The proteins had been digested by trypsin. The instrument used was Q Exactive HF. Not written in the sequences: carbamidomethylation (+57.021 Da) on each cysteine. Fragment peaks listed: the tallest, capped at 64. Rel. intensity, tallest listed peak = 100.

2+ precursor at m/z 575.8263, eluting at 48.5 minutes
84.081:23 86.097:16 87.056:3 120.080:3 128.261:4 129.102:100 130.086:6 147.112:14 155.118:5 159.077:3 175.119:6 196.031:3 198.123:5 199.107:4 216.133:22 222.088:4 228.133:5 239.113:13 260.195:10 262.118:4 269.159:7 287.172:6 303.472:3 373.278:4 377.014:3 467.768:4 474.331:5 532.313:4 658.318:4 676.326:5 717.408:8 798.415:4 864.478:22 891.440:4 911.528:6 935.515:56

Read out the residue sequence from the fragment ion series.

Given a precursor m/z of 575.8263 and a charge of 2+, the neutral mass equals 1149.638 Da.

y ions in order from the C-terminus, measured from water plus a proton (19.018):
y1 147.112: +128.094 = K
y2 260.195: +113.083 = L/I
y3 373.278: +113.083 = L/I
y4 474.331: +101.053 = T
y6 717.408: +243.077 = a gap that may be D + Q, or E + N (this step gives no order)
y7 864.478: +147.070 = F
y8 935.515: +71.037 = A
From the last y ion up to MH+: 215.13 = a gap that may be K + S (this step gives no order)

The b-ion series, read from the N-terminus, with a start of 1.007 (one proton):
b2 216.133: +215.126 = a gap that may be K + S (this step gives no order)
b3 287.172: +71.039 = A
b? 891.440: +604.268 = a gap, not read here
From the last b ion to the whole peptide (MH+, less water): 241.19 = a gap that may be K + L/I (this step gives no order)

Together the steps give [215.126 Da]AF[243.077 Da]TLLK, with each open stretch written as its mass. Read L as L or I.

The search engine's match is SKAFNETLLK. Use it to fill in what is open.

215.126 = SK (calculated 215.127)
243.077 = NE (calculated 243.086)
Calculated mass 1149.639 Da; observed 1149.638 Da.

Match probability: 0.99
Ions assigned:
immonium K-NH3 84.081
immonium L/I 86.097
immonium N 87.056
immonium F 120.080
y1-H2O 129.102
y1-NH3 130.086
y1 147.112
b2-H2O 198.123
b2-NH3 199.107
b2 216.133
y2 260.195
internal FN 262.118
b3-H2O 269.159
b3 287.172
y3 373.278
y4 474.331
y9^2 532.313
y6 717.408
y7 864.478
b8 891.440
y8 935.515